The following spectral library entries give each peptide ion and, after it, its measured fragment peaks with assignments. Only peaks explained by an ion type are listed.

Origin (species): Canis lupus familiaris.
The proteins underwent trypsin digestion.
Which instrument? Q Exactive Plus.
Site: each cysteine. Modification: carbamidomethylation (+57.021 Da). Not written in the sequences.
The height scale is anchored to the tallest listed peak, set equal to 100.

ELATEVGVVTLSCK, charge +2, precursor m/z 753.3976
m/z:133.042 | height:11 | ann:Imm-C(cam)
m/z:145.097 | height:42 | ann:int AT-CO
m/z:147.113 | height:27 | ann:y(1)+
m/z:173.092 | height:47 | ann:int AT
m/z:201.123 | height:13 | ann:int VT
m/z:215.139 | height:100 | ann:a(2)+
m/z:231.098 | height:25 | ann:int TE
m/z:243.134 | height:54 | ann:b(2)+
m/z:286.174 | height:11 | ann:a(3)+
m/z:307.144 | height:27 | ann:y(2)+
m/z:314.170 | height:12 | ann:b(3)+
m/z:357.214 | height:11 | ann:int GVVT
m/z:394.175 | height:49 | ann:y(3)+
m/z:397.207 | height:21 | ann:b(4)-H2O+
m/z:507.258 | height:26 | ann:y(4)+
m/z:608.308 | height:64 | ann:y(5)+
m/z:707.376 | height:42 | ann:y(6)+
m/z:806.439 | height:18 | ann:y(7)+
m/z:863.464 | height:81 | ann:y(8)+
m/z:962.540 | height:53 | ann:y(9)+
m/z:1091.567 | height:16 | ann:y(10)+
m/z:1192.614 | height:16 | ann:y(11)+
m/z:1263.649 | height:12 | ann:y(12)+
Match probability: 0.99

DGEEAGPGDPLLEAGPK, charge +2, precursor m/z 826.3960
m/z:129.103 | height:10 | ann:y(1)-H2O+
m/z:147.113 | height:8 | ann:y(1)+
m/z:155.081 | height:10 | ann:int GP
m/z:173.056 | height:24 | ann:b(2)+
m/z:187.071 | height:20 | ann:int GE
m/z:241.082 | height:13 | ann:int EE-H2O
m/z:244.165 | height:9 | ann:y(2)+
m/z:259.093 | height:12 | ann:int EE
m/z:270.108 | height:18 | ann:int PGD
m/z:301.187 | height:14 | ann:y(3)+
m/z:302.098 | height:38 | ann:b(3)+
m/z:316.114 | height:8 | ann:int GEE
m/z:327.129 | height:21 | ann:int GPGD
m/z:372.224 | height:21 | ann:y(4)+
m/z:431.141 | height:12 | ann:b(4)+
m/z:501.268 | height:19 | ann:y(5)+
m/z:547.297 | height:14 | ann:y(11)++
m/z:614.352 | height:12 | ann:y(6)+
m/z:824.487 | height:100 | ann:y(8)+
m/z:939.516 | height:8 | ann:y(9)+
m/z:996.542 | height:10 | ann:y(10)+
m/z:1093.589 | height:51 | ann:y(11)+
m/z:1150.611 | height:52 | ann:y(12)+
m/z:1221.648 | height:21 | ann:y(13)+
Match probability: 0.99

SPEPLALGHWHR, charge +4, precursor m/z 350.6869
m/z:102.055 | height:11 | ann:Imm-E
m/z:110.071 | height:70 | ann:Imm-H
m/z:157.097 | height:21 | ann:a(2)+
m/z:159.092 | height:6 | ann:Imm-W
m/z:175.119 | height:100 | ann:y(1)+
m/z:185.092 | height:34 | ann:b(2)+
m/z:242.150 | height:14 | ann:int ALG
m/z:308.172 | height:7 | ann:int LGH
m/z:312.178 | height:35 | ann:y(2)+
m/z:314.134 | height:37 | ann:b(3)+
m/z:381.166 | height:7 | ann:int GHW
m/z:411.187 | height:14 | ann:b(4)+
m/z:498.253 | height:77 | ann:y(3)+
m/z:524.271 | height:9 | ann:b(5)+
m/z:635.315 | height:57 | ann:y(4)+
m/z:692.337 | height:79 | ann:y(5)+
m/z:805.420 | height:20 | ann:y(6)+
m/z:876.460 | height:12 | ann:y(7)+
Match probability: 0.99